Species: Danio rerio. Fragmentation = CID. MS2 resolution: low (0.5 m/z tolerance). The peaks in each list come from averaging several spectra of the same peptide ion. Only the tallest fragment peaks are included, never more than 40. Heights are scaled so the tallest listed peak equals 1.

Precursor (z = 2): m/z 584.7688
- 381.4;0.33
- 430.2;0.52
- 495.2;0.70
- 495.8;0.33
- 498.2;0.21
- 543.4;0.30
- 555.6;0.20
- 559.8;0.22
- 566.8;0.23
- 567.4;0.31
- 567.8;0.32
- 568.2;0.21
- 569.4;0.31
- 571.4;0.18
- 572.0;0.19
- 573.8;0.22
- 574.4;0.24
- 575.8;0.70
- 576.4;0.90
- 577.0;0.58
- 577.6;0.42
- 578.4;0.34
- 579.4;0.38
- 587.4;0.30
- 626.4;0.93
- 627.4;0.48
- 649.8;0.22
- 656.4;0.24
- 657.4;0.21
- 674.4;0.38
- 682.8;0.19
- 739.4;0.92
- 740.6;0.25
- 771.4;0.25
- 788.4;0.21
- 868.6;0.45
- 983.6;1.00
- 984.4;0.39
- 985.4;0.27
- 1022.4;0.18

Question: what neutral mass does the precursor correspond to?
1167.523 Da [(m/z − 1.00728) × 2].

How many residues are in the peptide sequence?
10 amino acid residues.

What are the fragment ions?
381.4	y3
430.2	b4
495.2	y4
543.4	b5
575.8	p-H2O 2+
626.4	y5
627.4	y5 13C
656.4	b6-H2O
674.4	b6
739.4	y6
740.6	y6 13C
771.4	b7-NH3
788.4	b7
868.6	y7
983.6	y8
984.4	y8 13C
1022.4	b9

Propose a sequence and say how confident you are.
{"NADELMNFSK": 0.99}

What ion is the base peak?
m/z 983.6 is identified as y8, representing the last 8 residues (DELMNFSK), charge 1+.

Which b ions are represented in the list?
b4, b5, b6, b7 and b9.